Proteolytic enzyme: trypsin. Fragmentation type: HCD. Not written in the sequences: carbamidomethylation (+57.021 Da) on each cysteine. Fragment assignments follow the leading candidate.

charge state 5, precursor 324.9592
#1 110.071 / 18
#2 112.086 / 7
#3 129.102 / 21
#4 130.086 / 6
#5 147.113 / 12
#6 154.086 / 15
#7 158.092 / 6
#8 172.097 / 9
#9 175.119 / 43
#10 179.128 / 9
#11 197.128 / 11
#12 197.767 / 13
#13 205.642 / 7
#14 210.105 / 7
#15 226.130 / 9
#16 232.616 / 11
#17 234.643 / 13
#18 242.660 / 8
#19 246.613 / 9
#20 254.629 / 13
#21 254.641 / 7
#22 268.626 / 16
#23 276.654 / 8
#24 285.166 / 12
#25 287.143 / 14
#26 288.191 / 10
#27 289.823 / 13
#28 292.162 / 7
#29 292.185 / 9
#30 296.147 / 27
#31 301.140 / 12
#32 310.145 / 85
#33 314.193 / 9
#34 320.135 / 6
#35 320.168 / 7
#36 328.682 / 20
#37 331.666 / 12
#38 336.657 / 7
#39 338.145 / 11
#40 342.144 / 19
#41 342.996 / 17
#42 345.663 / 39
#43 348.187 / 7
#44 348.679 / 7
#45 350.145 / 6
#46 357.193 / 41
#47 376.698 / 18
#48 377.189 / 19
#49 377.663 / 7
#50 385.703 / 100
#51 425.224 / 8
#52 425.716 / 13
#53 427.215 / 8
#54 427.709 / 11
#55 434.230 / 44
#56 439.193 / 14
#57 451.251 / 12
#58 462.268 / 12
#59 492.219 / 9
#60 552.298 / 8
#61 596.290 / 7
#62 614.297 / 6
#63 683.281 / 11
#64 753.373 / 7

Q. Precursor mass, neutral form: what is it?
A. The calculation (m/z − 1.00728) × 5 returns 1619.760 Da.

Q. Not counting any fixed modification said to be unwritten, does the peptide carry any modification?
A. Yes: oxidation on M6.

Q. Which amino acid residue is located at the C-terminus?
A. Arginine (R).

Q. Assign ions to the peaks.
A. y1 (175.119), y3^2+ (234.643), y4^2+ (285.166), y5^2+ (328.682), y6^2+ (357.193), y7^2+ (385.703), y8^2+ (434.230), y8^3+ (289.823), b3 (338.145), b4 (439.193), b5^2+ (268.626), b6 (683.281), b6^2+ (342.144), b7^2+ (377.663), y1-NH3 (158.092), y2-NH3 (314.193), y3-NH3 (451.251), y3-NH3^2+ (226.130), y4-NH3 (552.298), y4-NH3^2+ (276.654), y5-NH3^2+ (320.168), y6-H2O^2+ (348.187), y6-NH3^2+ (348.679), y7-NH3 (753.373), y7-H2O^2+ (376.698), y7-NH3^2+ (377.189), y8-H2O^2+ (425.224), y8-NH3^2+ (425.716), b3-H2O (320.135), imm H (110.071), imm R-NH3 (112.086)

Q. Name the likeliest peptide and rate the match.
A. AEHTPM(ox)APGGSTHRR
Chance of being right: 99%

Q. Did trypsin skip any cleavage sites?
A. Missed cleavages: 1; C-terminal to R14.

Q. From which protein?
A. ARF GTPase-activating protein GIT1 (GIT1, Q9Y2X7), residues 488 to 502.

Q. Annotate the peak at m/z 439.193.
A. What appears at m/z 439.193 is b4, namely the first 4 residues (AEHT), charge 1+.

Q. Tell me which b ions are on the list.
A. b3, b4, b5, b6 and b7.